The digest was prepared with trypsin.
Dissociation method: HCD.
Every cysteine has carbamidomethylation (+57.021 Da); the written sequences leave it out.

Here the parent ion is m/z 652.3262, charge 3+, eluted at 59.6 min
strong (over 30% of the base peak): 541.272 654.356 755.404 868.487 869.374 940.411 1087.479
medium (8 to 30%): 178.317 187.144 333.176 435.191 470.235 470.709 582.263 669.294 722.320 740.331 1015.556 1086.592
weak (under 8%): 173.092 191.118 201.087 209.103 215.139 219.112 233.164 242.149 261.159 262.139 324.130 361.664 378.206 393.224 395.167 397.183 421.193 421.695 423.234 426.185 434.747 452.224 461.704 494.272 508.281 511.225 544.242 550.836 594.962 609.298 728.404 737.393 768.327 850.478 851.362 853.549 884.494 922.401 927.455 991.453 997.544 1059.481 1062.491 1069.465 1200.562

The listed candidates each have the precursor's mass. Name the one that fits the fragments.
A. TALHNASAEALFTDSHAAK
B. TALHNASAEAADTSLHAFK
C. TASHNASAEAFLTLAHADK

TASHNASAEAFLTLAHADK, option C.

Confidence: 99%
Fragment assignments:
m/z 755.404: y7
m/z 940.411: b10
m/z 868.487: y8
m/z 869.374: b9
m/z 654.356: y6
m/z 1087.479: b11
m/z 541.272: y5
m/z 470.235: y4
m/z 1015.556: y9
m/z 470.709: b10(2+)
m/z 740.331: b8
m/z 435.191: b9(2+)
m/z 669.294: b7
m/z 582.263: b6
m/z 722.320: b8-18
m/z 333.176: y3
m/z 1086.592: y10
m/z 187.144: internal-LT-28
m/z 434.747: y8(2+)
m/z 209.103: internal-AH
m/z 191.118: internal-AF-28
m/z 461.704: b10-18(2+)
m/z 233.164: internal-FL-28
m/z 201.087: internal-AE
m/z 215.139: internal-LT
m/z 511.225: b5
m/z 922.401: b10-18
m/z 173.092: b2
m/z 1059.481: a11
m/z 378.206: y7(2+)
m/z 261.159: internal-FL
m/z 737.393: y7-18
m/z 426.185: b9-18(2+)
m/z 324.130: internal-HAD
m/z 452.224: y4-18
m/z 850.478: y8-18
m/z 1200.562: b12
m/z 219.112: internal-AF
m/z 997.544: y9-18
m/z 262.139: y2
m/z 423.234: internal-TLAH
m/z 544.242: b11(2+)
m/z 594.962: y17(3+)
m/z 397.183: b4
m/z 508.281: y9(2+)
m/z 851.362: b9-18
m/z 1069.465: b11-18
m/z 393.224: internal-LAHA
m/z 395.167: internal-AHAD
m/z 927.455: y18(2+)
m/z 361.664: b8-18(2+)